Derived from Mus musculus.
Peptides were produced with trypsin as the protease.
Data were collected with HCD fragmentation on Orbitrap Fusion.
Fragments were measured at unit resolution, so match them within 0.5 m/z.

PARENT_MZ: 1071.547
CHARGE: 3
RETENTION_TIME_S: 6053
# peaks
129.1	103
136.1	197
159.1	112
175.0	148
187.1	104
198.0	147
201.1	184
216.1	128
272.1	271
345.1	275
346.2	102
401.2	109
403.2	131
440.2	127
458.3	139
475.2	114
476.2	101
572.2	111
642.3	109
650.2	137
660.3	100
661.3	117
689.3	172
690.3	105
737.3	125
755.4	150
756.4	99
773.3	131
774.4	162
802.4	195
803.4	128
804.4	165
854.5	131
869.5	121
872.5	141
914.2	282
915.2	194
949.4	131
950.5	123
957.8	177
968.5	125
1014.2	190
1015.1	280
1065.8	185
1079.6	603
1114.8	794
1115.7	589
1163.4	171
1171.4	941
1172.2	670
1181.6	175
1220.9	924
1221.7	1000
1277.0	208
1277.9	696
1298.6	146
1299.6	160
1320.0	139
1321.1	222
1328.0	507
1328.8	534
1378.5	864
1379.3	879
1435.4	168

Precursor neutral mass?
3211.619 Da [(m/z − 1.00728) × 3].

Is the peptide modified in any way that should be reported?
No modifications to list.

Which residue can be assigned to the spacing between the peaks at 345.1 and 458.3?
Delta = 113.2; match: leucine or isoleucine (L/I) (residue mass 113.1).

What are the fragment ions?
175.0 = y(1) +R, 272.1 = y(2) +P, 401.2 = y(3) +E, 201.1 = y(3)(2+), 661.3 = y(5) +IF, 774.4 = y(6) +I, 914.2 = y(15)(2+), 957.8 = y(16)(2+) +S, 1114.8 = y(19)(2+) +AEN, 1171.4 = y(20)(2+) +L, 1220.9 = y(21)(2+) +V, 1328.0 = y(23)(2+) +TL, 1378.5 = y(24)(2+) +T, 216.1 = b(3) +GSA, 345.1 = b(4) +E, 458.3 = b(5) +I, 660.3 = b(7) +TT, 773.3 = b(8) +L, 872.5 = b(9) +V, 1299.6 = b(13), 198.0 = b(3)-18, 440.2 = b(5)-18, 642.3 = b(7)-18, 755.4 = b(8)-18, 854.5 = b(9)-18, 1277.0 = b(24)(2+) or y(22)(2+), 1065.8 = precursor-18(3+), 136.1 = imm. Y

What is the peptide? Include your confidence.
* GSAEITTLVLAENSPGRDSTEYFIIFEPR | very strong

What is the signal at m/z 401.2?
m/z 401.2 is due to y(3), that is, the last 3 residues (EPR), charge 1+.

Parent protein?
Structural maintenance of chromosomes flexible hinge domain-containing protein 1 (Smchd1, Q6P5D8), residues 1569 to 1597.

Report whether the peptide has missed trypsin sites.
The count is 1, after R17.